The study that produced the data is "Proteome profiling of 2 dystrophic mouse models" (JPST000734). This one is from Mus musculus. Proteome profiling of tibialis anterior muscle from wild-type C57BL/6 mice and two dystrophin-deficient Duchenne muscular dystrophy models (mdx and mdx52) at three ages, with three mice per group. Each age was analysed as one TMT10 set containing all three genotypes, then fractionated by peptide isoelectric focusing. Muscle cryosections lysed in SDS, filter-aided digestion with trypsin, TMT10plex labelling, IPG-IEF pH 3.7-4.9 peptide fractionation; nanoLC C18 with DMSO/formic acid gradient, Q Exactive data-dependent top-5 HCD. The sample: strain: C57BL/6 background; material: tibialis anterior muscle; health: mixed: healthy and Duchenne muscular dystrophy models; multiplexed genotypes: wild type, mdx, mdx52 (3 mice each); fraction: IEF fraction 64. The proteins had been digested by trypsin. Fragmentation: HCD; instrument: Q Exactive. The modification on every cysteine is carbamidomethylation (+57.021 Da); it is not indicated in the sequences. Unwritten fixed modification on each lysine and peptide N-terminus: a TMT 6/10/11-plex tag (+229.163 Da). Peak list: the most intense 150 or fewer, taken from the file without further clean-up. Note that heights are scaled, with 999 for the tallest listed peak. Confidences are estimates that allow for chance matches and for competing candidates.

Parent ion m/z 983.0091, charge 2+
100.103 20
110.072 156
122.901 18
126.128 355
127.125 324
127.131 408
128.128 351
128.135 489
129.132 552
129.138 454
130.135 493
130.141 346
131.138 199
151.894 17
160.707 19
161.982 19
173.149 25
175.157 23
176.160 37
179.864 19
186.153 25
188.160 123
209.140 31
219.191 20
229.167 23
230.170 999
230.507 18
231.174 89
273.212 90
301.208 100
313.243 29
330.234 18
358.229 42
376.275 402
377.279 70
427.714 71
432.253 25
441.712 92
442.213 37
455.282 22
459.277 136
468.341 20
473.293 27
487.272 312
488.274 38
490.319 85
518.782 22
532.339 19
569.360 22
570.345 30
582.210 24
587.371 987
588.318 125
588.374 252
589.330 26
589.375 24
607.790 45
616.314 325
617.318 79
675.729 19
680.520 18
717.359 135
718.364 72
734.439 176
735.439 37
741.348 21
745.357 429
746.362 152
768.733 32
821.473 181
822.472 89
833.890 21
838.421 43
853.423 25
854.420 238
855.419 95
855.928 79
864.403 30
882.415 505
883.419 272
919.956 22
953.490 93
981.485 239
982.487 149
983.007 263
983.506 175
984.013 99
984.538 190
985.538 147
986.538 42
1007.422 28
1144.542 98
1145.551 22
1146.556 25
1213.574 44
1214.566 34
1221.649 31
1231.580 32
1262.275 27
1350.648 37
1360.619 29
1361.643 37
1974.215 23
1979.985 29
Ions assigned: 376.275 is y1+ +K | 490.319 is y2+ +N | 587.371 is y3+ +P | 734.439 is y4+ +F | 821.473 is y5+ +S | 301.208 is b1+ +A | 358.229 is b2+ +G | 487.272 is b3+ +E | 616.314 is b4+ +E | 745.357 is b5+ +E | 882.415 is b6+ +H | 441.712 is b6++ | 1144.542 is b8+ +VY | 1231.580 is b9+ +S | 473.293 is y2-NH3+ | 569.360 is y3-H2O+ | 570.345 is y3-NH3+ | 864.403 is b6-H2O+ | 1213.574 is b9-H2O+ | 273.212 is a1+ | 330.234 is a2+ | 459.277 is a3+ | 588.318 is a4+ | 717.359 is a5+ | 854.420 is a6+ | 983.007 is parent++ | 110.072 is H immonium | 230.170 is intact tag | 126.128 is reporter ion | 127.125 is reporter ion | 127.131 is reporter ion | 128.128 is reporter ion | 128.135 is reporter ion | 129.132 is reporter ion | 129.138 is reporter ion | 130.135 is reporter ion | 130.141 is reporter ion | 131.138 is reporter ion | 231.174 is intact tag 13C | 377.279 is y1+ 13C | 442.213 is b6++ 13C | 488.274 is b3+ 13C | 588.374 is y3+ 13C | 589.375 is y3+ 13C2 | 617.318 is b4+ 13C | 718.364 is a5+ 13C | 735.439 is y4+ 13C | 746.362 is b5+ 13C | 822.472 is y5+ 13C | 855.419 is a6+ 13C | 883.419 is b6+ 13C | 983.506 is parent++ 13C | 984.013 is parent++ 13C2 | 1145.551 is b8+ 13C | 1146.556 is b8+ 13C2
Proposed peptide: AGEEEHVYSFPNK
Estimated confidence: near certain, 99%
PTMs: only the fixed ones
Theoretical neutral mass: 1964.0045 Da
Matched intensity: 84%
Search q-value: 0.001
Protein's organism: Mus musculus
Observed mass: 1964.004 Da